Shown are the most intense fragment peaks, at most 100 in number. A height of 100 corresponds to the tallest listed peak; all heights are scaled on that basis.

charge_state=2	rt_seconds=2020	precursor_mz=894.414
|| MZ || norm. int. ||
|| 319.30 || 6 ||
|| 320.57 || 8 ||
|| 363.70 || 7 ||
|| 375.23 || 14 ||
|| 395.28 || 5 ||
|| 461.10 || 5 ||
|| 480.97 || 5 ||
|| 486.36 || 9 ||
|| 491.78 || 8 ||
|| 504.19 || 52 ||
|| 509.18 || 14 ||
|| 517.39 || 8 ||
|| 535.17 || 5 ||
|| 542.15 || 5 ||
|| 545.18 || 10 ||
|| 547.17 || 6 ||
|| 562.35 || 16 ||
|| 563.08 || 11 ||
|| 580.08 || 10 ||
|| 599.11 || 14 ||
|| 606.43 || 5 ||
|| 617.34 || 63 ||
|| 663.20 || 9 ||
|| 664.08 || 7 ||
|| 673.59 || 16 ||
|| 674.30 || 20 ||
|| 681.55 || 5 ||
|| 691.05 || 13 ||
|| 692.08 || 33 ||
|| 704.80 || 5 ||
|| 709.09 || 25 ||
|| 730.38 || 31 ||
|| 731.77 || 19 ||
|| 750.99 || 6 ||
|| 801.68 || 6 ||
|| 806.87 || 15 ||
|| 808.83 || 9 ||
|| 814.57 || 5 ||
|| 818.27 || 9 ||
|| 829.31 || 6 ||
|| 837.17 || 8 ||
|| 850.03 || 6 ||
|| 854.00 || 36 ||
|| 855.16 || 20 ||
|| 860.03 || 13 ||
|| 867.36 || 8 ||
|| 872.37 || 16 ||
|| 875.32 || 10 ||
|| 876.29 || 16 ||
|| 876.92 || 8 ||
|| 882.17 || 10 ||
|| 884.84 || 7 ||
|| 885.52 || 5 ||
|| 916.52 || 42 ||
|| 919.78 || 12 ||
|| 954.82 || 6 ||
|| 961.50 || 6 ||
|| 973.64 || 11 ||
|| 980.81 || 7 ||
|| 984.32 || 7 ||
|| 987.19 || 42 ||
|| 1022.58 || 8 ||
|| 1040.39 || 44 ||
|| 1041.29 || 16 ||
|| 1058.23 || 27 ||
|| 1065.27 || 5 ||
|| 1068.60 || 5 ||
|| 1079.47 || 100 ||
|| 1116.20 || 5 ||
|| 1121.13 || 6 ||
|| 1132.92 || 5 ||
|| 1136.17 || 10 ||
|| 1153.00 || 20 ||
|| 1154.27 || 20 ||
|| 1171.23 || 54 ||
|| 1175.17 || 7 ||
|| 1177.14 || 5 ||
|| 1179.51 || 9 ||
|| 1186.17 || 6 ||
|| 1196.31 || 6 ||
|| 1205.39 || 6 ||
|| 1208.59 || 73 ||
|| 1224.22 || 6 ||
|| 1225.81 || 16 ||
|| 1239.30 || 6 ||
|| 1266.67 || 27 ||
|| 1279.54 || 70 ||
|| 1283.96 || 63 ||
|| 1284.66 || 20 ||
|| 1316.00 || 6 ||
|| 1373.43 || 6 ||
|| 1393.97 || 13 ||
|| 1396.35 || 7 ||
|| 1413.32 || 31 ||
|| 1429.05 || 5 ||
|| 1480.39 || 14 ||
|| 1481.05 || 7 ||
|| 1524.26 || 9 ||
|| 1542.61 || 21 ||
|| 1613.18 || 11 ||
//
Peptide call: SGYSNAEYDALIEEAR (confidence 99%)
Explained intensity: 54%; Backbone bonds with an ion: 12 of 15; Protein: Oligopeptide transport system substrate-binding protein (C8U37_10833, A0A2T5IKW5); Species: Trichococcus patagoniensis; Residues whose order the peaks leave open: S1-Y3, A15-R16
Assigned peaks: 1079.47 is y9, 1208.59 is y10, 1279.54 is y11, 617.34 is y5, 1171.23 is b11, 504.19 is y4, 1040.39 is b10-H2O, 916.52 is y8, 987.19 is b9, 692.08 is b7-NH3, 1413.32 is b13, 730.38 is y6, 1058.23 is b10, 709.09 is b7, 1542.61 is b14, 1284.66 is b12, 1154.27 is b11-NH3, 562.35 is b6-H2O, 872.37 is b8, 509.18 is b5, 375.23 is y3, 1480.39 is y13, 691.05 is b7-H2O, 563.08 is b6-NH3, 580.08 is b6, 885.52 is precursor-H2O++, 395.28 is b4

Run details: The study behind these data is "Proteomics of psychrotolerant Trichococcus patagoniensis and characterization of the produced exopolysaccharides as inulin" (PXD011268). Origin (species): Trichococcus patagoniensis. Protein digestion was performed with trypsin. Fragmentation was carried out by CID, with LTQ Orbitrap as the instrument. Fragment m/z values are accurate only to about 0.5.